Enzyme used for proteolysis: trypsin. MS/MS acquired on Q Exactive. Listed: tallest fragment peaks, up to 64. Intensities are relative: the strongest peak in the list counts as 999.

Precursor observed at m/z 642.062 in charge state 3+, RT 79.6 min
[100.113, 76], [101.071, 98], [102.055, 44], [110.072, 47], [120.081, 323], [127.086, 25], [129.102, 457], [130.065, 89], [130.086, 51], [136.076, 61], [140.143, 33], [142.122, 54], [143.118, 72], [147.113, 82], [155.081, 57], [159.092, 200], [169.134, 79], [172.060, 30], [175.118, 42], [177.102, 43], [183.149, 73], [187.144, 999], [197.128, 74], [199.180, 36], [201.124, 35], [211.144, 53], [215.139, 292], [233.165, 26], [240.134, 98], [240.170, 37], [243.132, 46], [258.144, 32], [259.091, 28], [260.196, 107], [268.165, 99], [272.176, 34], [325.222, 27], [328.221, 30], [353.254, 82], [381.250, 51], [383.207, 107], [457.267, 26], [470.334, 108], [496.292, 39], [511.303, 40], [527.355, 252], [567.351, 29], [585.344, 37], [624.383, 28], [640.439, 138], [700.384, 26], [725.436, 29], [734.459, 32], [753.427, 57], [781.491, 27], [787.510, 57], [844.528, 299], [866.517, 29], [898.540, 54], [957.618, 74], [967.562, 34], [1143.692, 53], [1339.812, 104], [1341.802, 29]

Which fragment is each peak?
m/z 102.06: imm(E)
m/z 120.08: imm(F)
m/z 127.09: GP-CO internal
m/z 129.10: y1-H2O
m/z 130.09: y1-NH3
m/z 147.11: y1
m/z 155.08: GP internal
m/z 159.09: imm(W)
m/z 183.15: PI-CO internal
m/z 187.14: y3++
m/z 197.13: b2-H2O
m/z 211.14: PI internal
m/z 215.14: b2
m/z 240.13: EK-H2O internal
m/z 243.13: IE internal
m/z 258.14: EK internal
m/z 260.20: y2
m/z 268.17: LGP internal
m/z 325.22: KPV internal
m/z 328.22: b3
m/z 381.25: LGPI internal
m/z 383.21: PVW internal
m/z 457.27: b4
m/z 470.33: y4
m/z 496.29: PVWL internal
m/z 511.30: KPVW internal
m/z 527.36: y5
m/z 567.35: b5-H2O
m/z 640.44: y6
m/z 700.38: PVWLGF internal
m/z 734.46: y13++
m/z 787.51: y7
m/z 844.53: y8
m/z 957.62: y9
m/z 967.56: b8
m/z 1143.69: y10
m/z 1339.81: y12

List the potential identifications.
TIIEKPVWLGFLGPIIK, 0.99

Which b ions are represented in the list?
b2, b3, b4 and b8.

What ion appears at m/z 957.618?
You are looking at y9 at m/z 957.618, which corresponds to the last 9 residues (LGFLGPIIK), charge 1+.

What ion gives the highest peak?
m/z 187.144 is labelled y3++, which refers to the last 3 residues (IIK), charge 2+.